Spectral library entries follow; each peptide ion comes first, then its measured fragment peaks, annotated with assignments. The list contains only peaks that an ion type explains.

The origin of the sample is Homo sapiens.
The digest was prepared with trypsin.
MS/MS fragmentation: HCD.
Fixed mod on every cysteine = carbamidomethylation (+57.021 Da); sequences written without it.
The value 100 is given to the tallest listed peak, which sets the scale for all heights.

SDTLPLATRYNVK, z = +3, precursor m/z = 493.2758
129.103 -- 19.8 = y1-H2O
130.087 -- 16.5 = y1-NH3
136.076 -- 6.3 = imm. Y
147.113 -- 24.2 = y1
175.072 -- 21.0 = a2
203.067 -- 24.8 = b2
286.105 -- 13.2 = b3-H2O
304.115 -- 13.8 = b3
482.784 -- 5.3 = y8++
522.799 -- 5.8 = y9-NH3++
531.311 -- 100.0 = y9++
587.853 -- 7.8 = y10++
638.380 -- 5.6 = y11++
780.443 -- 4.7 = y6
851.477 -- 21.4 = y7
964.562 -- 11.3 = y8
1061.614 -- 16.7 = y9
Est. probability: 99%

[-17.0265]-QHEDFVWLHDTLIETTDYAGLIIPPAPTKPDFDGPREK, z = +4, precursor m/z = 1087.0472
129.103 -- 12.4 = y1-H2O
136.076 -- 5.8 = imm. Y
249.098 -- 17.3 = b2
284.198 -- 14.0 = GLI internal
355.234 -- 7.5 = AGLI internal
378.142 -- 9.0 = b3
447.170 -- 5.7 = ETTD internal
493.167 -- 24.2 = b4
586.330 -- 46.7 = y5
592.349 -- 10.8 = PPAPTK internal
612.242 -- 8.2 = a5
640.235 -- 24.5 = b5
645.780 -- 5.5 = b10++
687.302 -- 7.8 = b11-H2O++
696.304 -- 31.6 = b11++
739.302 -- 22.9 = b6
744.346 -- 12.4 = b12-NH3++
826.424 -- 100.0 = y15++
848.433 -- 10.0 = y7
873.907 -- 26.5 = b14++
925.386 -- 7.5 = b7
926.391 -- 8.6 = b7 13C
939.517 -- 9.4 = y17++
1023.477 -- 10.5 = b17-H2O++
1032.476 -- 14.0 = b17++
1032.973 -- 23.4 = b17++ 13C
1060.498 -- 10.1 = y9
1386.717 -- 9.0 = y12
1387.721 -- 10.7 = y12 13C
1504.702 -- 17.2 = b12
1554.815 -- 10.4 = y14
1555.813 -- 15.2 = y14 13C
1651.843 -- 40.1 = y15
Est. probability: 99%

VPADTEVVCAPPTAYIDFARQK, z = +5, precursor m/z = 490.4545
102.056 -- 20.7 = imm. E
120.082 -- 59.9 = imm. F
129.103 -- 30.0 = y1-H2O
130.087 -- 9.6 = y1-NH3
133.044 -- 30.1 = imm. C(cam)
136.077 -- 47.1 = imm. Y
141.103 -- 20.5 = PA-CO internal
147.113 -- 19.1 = y1
169.099 -- 35.5 = PA internal
197.130 -- 20.1 = b2
204.081 -- 77.1 = CA-CO internal
232.076 -- 26.2 = CA internal
260.108 -- 24.9 = VC internal
268.166 -- 9.5 = b3
284.124 -- 45.0 = PAD internal
325.194 -- 19.1 = y5++
383.194 -- 8.2 = b4
437.239 -- 8.7 = y11+++
469.588 -- 20.2 = y12+++
484.242 -- 9.5 = b5
502.314 -- 9.5 = y4
514.219 -- 36.2 = PADTE internal
520.778 -- 23.5 = y8++
556.299 -- 17.9 = y9++
585.293 -- 9.9 = a6
595.273 -- 18.0 = b6-H2O
597.820 -- 35.1 = y10-H2O++
613.288 -- 93.0 = b6
649.378 -- 31.4 = y5
655.351 -- 29.8 = y11++
694.872 -- 71.0 = y12-H2O++
703.877 -- 100.0 = y12++
712.353 -- 50.2 = b7
739.393 -- 19.2 = y13++
764.411 -- 49.6 = y6
877.490 -- 28.5 = y7
Est. probability: 99%

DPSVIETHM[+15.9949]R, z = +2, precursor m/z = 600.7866
110.072 -- 4.9 = imm. H
159.112 -- 4.1 = SV-CO internal
175.119 -- 6.0 = y1
185.092 -- 43.3 = a2
187.107 -- 5.0 = SV internal
195.077 -- 9.1 = b2-H2O
213.087 -- 21.7 = b2
282.109 -- 100.0 = b3-H2O
300.118 -- 46.9 = b3
322.154 -- 4.5 = y2
369.699 -- 5.1 = y6-CH4SO++
381.177 -- 44.0 = b4-H2O
399.186 -- 10.1 = b4
401.698 -- 9.3 = y6++
459.215 -- 8.3 = y3
494.748 -- 9.8 = y8++
496.263 -- 24.4 = y4-CH4SO
511.274 -- 16.3 = y9-CH4SO++
543.274 -- 33.8 = y9++
560.263 -- 20.5 = y4
568.792 -- 6.9 = parent-CH4SO++
591.784 -- 6.3 = parent-H2O++
592.282 -- 7.1 = parent-H2O++ 13C
625.306 -- 53.0 = y5-CH4SO
689.304 -- 46.7 = y5
738.389 -- 82.8 = y6-CH4SO
802.387 -- 87.4 = y6
837.463 -- 20.4 = y7-CH4SO
901.457 -- 22.5 = y7
924.493 -- 23.8 = y8-CH4SO
988.489 -- 17.6 = y8
Est. probability: 99%